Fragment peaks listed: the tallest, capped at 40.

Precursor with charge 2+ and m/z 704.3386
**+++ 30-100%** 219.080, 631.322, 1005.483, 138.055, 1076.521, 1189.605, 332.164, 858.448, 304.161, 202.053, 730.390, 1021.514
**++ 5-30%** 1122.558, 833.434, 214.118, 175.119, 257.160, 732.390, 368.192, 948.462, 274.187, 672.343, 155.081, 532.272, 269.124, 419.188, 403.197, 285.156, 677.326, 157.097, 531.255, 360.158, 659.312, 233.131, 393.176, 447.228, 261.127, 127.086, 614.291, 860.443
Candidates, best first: {"AM[+15.9949]LAGDTSILDER": 0.90}
Formula: C57H98N16O23S
Explained intensity: 52%
Bonds covered: 10 of 12
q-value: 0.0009
Measured neutral mass: 1406.663 Da
Specificity: one end was not made by the enzyme
Order not shown by the fragments: A1-M2, S8-I9
Interpreted peaks: y1 (175.119), y2 (304.161), y3 (419.188), y4 (532.272), y6 (732.390), y7 (833.434), y8 (948.462), y9 (1005.483), y10 (1076.521), y11 (1189.605), b2 (219.080), b3 (332.164), b4 (403.197), b2-CH4SO (155.081), precursor-CH4SO²⁺ (672.343), internal M[+15.9949]L-CO (233.131), internal M[+15.9949]L (261.127)

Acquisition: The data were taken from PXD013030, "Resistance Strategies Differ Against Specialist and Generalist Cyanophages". Proteins extracted in 2% SDC with sonication, reduced, alkylated and digested twice with trypsin, desalted on C18 tips; label-free reverse-phase nanoLC (180 min gradient) on a Q Exactive Plus, positive mode, top-10 HCD. Conditions of this sample: organism: Synechococcus; treatment: cyanophage infection. For digestion, trypsin was used. Fragmentation was carried out by HCD.